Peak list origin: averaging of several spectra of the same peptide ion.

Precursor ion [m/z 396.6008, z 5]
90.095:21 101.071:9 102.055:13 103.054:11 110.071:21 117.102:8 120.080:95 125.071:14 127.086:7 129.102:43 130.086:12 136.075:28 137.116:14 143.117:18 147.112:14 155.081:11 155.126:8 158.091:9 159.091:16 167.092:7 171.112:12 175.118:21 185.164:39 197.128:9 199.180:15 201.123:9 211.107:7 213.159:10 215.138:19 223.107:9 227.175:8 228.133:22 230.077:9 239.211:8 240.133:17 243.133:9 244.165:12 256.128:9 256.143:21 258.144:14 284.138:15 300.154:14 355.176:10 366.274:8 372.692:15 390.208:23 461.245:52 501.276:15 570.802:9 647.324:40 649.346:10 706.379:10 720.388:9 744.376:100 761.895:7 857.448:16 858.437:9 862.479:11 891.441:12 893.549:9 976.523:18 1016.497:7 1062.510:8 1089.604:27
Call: EK[+8.0142]GISYETATFPWAASGR
How sure: 0.90
Modifications: a heavy SILAC label on K2 | Calculated mass: 1977.9676 Da | Protein: Dihydrolipoyl dehydrogenase (lpdA, P0A9P0) | Protein's organism: Escherichia coli
Labelled peaks: a1 (102.055) | immonium F (120.080) | b2-NH3++ (125.071) | immonium Y (136.075) | int(GI-CO) (143.117) | y1-NH3 (158.091) | immonium W (159.091) | int(GI) (171.112) | y1 (175.118) | int(IS) (201.123) | int(GIS-H2O) (240.133) | int(PW-CO) (256.143) | int(GIS) (258.144) | int(PW) (284.138) | int(PWA) (355.176) | y7++ (372.692) | y4 (390.208) | y5 (461.245) | y6 (647.324) | y7 (744.376) | y8 (891.441)

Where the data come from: The sample was taken from Escherichia coli. These are HCD spectra.